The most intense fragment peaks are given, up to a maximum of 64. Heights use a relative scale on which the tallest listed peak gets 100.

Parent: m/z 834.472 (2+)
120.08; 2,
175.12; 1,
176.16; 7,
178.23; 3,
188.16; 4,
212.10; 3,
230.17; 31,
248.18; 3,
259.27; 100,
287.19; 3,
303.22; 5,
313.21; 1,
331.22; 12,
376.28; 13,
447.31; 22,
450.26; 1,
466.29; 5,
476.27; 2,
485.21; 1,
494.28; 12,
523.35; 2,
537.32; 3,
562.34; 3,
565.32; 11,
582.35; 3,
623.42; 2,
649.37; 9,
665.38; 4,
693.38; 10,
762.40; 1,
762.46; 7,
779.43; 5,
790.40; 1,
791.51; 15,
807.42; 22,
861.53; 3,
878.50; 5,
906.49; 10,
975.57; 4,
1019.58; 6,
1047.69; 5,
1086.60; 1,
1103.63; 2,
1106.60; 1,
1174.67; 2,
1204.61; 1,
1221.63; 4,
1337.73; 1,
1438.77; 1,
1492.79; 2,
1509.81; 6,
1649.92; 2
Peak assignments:
ion	m/z
whole tag	230.17
a1	303.22
b1	331.22
y1	376.28
y2	447.31
a2	466.29
b2-H2O	476.27
b2	494.28
a3	537.32
y3	562.34
b3	565.32
y4	649.37
a4	665.38
b4	693.38
y5	762.46
a5	779.43
b5-NH3	790.40
b5	807.42
y6	861.53
a6	878.50
b6	906.49
y7	975.57
b7	1019.58
y8-NH3	1086.60
y8	1103.63
b8	1106.60
y9	1174.67
b9-NH3	1204.61
b9	1221.63
y10	1337.73
Proposed sequence: [TMT6plex]-TYAQNVISN[Deamidated]AK[TMT6plex] (prob. 0.99)
Modifications: a TMT 6/10/11-plex tag on the N-terminus, deamidation on N9 and a TMT 6/10/11-plex tag on K11; Elemental formula: C68[13C]8H124N16[15N]2O23; Calculated mass: 1666.9296 Da; Matched intensity: 56%; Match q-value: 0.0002; Protein match: Serine hydroxymethyltransferase (glyA, P39148); Protein positions: 280-290; Precursor neutral mass: 1666.929 Da; Order not shown by the fragments: none

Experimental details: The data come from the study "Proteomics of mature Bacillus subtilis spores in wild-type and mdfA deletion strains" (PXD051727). Organism: Bacillus subtilis PY79. Conditions of this sample: strain: PY79; material: mature spores; extract: high pH reversed-phase peptide fraction; fraction: 4. The protease used was trypsin. The mass spectrometer was Orbitrap Fusion.